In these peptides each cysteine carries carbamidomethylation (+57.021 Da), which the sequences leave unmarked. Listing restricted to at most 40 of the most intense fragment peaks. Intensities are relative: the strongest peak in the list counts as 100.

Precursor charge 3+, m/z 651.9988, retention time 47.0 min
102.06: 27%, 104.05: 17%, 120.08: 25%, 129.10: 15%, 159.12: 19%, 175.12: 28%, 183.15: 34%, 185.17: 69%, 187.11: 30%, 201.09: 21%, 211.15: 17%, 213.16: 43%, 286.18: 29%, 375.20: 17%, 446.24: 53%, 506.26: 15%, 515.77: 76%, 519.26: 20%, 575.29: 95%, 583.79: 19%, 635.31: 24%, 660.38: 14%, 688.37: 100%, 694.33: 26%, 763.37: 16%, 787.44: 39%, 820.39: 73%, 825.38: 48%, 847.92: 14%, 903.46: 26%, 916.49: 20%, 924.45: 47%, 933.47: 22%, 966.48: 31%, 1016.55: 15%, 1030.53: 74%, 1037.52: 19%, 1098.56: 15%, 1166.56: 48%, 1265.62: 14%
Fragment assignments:
175.12 y1
506.26 y4
635.31 y5
763.37 y6
820.39 y7
933.47 y8
1030.53 y9
515.77 y9²⁺
694.33 b6
825.38 b7
924.45 b8
102.06 Imm-E
104.05 Imm-M
120.08 Imm-F
Best hit: KFGTMEMVPLGQEETTR (probable, 90%)
PTMs: none; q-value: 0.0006; Organism: Brochothrix thermosphacta; Neutral mass: 1952.975 Da; Residues whose order the peaks leave open: K1-E6, E14-T16
Likely co-fragmented peptide: SVVINEAVDLSR (2+), giving b2 187.11, b3 286.18, y6 660.38, y8 903.46, y9 1016.55

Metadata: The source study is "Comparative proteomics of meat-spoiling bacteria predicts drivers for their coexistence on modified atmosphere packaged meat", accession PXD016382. Recorded for this sample: material: bacterial cells; medium: meat simulation medium; time: exponential growth phase. Digested with trypsin. MS/MS on Q Exactive HF-X, fragmentation by HCD.